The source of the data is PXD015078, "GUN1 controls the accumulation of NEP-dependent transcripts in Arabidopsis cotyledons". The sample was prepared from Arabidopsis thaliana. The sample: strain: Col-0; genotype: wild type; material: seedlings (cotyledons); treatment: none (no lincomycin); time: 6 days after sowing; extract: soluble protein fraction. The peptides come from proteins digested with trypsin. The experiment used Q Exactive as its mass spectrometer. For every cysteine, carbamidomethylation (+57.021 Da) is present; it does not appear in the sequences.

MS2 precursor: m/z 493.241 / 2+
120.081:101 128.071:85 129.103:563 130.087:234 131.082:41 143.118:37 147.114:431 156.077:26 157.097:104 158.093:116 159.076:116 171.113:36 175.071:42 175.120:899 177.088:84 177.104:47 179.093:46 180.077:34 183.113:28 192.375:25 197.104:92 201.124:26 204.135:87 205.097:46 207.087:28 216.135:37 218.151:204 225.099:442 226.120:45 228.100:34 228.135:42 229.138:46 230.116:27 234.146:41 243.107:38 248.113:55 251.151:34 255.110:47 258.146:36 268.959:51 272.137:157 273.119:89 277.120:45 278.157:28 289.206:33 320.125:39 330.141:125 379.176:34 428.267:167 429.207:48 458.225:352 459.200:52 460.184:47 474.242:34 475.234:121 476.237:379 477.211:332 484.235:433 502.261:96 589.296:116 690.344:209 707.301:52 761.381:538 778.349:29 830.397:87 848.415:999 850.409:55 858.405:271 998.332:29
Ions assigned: {"int. SA-CO": 131.08, "y1-NH3": 158.09, "int. SA": 159.08, "y1": 175.12, "a2": 197.10, "b2-H2O": 207.09, "b2": 225.10, "b4-H2O": 379.18, "parent-H2O²⁺": 484.24, "y4": 502.26, "y5": 589.30, "y6": 690.34, "y7": 761.38, "y8-H2O": 830.40, "y8": 848.42}
Best match: HSATSPTER, very high, 99%
Calculated mass: 984.4625 Da; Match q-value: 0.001